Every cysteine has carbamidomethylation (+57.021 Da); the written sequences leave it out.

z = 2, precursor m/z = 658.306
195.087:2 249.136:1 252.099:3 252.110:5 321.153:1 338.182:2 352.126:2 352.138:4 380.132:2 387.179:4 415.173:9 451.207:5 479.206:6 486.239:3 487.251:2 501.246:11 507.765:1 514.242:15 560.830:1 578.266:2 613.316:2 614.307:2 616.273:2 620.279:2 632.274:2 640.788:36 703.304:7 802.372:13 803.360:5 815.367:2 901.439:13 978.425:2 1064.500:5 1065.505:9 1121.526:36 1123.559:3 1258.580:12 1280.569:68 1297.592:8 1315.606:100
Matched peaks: {"y2 +YR": 338.182, "y3 +Y": 501.246, "y4 +D": 616.273, "y5 +S": 703.304, "y6 +V": 802.372, "y7 +V": 901.439, "y8 +Y": 1064.500, "y9 +G": 1121.526, "y10 +H": 1258.580, "b2 +GH": 195.087, "b3 +G": 252.110, "b4 +Y": 415.173, "b5 +V": 514.242, "b6 +V": 613.316, "b8 +SD": 815.367, "b9 +Y": 978.425, "y2-NH3": 321.153, "a4": 387.179, "precursor": 1315.606}
Rank 1: GHGYVVSDYYR, probability 99%
Modifications: none
Intensity explained: 60%
Bond coverage: 9 of 10
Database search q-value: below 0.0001

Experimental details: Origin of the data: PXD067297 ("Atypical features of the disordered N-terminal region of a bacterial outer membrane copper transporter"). The sample under study is from Caulobacter vibrioides NA1000. Sample details: strain: NA1000; medium: PYE. Cleavage enzyme: trypsin. Data acquired on timsTOF Pro.